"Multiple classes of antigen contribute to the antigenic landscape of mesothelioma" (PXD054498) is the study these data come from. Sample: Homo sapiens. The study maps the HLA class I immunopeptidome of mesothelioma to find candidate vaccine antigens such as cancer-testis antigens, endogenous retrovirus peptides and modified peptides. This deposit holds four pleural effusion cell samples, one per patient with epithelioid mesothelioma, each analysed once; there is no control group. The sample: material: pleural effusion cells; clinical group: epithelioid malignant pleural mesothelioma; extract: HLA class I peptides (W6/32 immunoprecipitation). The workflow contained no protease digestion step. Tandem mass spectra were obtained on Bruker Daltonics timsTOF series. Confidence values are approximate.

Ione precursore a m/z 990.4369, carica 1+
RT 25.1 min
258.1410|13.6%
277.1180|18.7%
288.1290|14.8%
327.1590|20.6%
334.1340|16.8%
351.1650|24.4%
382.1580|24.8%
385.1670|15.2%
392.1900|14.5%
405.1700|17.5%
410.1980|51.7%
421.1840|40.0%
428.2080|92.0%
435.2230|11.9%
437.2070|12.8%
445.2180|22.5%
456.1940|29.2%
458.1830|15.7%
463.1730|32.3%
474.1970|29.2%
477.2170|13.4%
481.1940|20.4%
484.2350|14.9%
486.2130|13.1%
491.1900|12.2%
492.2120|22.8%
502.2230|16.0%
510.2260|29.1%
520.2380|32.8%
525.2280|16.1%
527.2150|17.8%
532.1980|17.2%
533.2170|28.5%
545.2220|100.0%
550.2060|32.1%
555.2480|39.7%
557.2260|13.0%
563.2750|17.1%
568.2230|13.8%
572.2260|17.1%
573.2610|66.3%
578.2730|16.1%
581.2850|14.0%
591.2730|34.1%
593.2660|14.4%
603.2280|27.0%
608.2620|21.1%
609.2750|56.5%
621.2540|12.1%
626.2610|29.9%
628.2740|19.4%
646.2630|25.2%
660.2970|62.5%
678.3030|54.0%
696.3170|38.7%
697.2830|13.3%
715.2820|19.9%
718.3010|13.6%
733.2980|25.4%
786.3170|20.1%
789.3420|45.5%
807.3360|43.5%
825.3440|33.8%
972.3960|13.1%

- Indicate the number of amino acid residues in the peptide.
  Peptide length = 9 residues.

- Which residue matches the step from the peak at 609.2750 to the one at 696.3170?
  The gap is 87.0420, which matches serine (S), residue mass 87.0320.

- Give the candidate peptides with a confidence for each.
  SVASTYSEF (confidence 99%)

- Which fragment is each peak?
  y4 545.22, b5-H2O 428.21, b6 609.28, b7-H2O 678.30, b8-H2O 807.34, b7 696.32, b6-H2O 591.27, b8 825.34, y6 733.30, y5 646.26, y3 382.16, b4-H2O 327.16, int TYSE 481.19, y7-H2O 786.32, y6-H2O 715.28, y5-H2O 628.27, y2-H2O 277.12, y4-H2O 527.22, a6 581.29, b3 258.14, p-H2O 972.40

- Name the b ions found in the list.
  b3, b6, b7 and b8.